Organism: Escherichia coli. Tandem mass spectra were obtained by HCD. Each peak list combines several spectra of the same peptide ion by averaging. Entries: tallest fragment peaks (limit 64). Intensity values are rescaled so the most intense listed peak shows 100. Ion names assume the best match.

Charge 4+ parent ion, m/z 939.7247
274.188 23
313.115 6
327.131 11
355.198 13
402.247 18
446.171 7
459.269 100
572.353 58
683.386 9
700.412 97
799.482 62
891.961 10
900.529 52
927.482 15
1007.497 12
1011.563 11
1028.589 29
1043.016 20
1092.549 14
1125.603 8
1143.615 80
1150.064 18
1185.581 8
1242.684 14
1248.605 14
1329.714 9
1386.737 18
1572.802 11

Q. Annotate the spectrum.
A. 274.188 y2; 355.198 b4-18; 402.247 y3; 446.171 int. C(cam)AVD; 459.269 y4; 572.353 y5; 683.386 y6-17; 700.412 y6; 799.482 y7; 891.961 b18^2+; 900.529 y8; 927.482 b19^2+; 1007.497 b20^2+; 1011.563 y9-17; 1028.589 y9; 1043.016 b21^2+; 1092.549 b22^2+; 1125.603 y10-18; 1143.615 y10; 1150.064 b23^2+; 1185.581 b24^2+; 1242.684 y11; 1248.605 b26-18^2+; 1329.714 y12; 1386.737 y13; 1572.802 y15

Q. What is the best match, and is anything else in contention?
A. {"ATTVNGGTVHFKGEVVNAAC(cam)AVDAGSVDQTVQLGQVR": "99%"}

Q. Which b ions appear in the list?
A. b18, b19, b20, b21, b22, b23 and b24.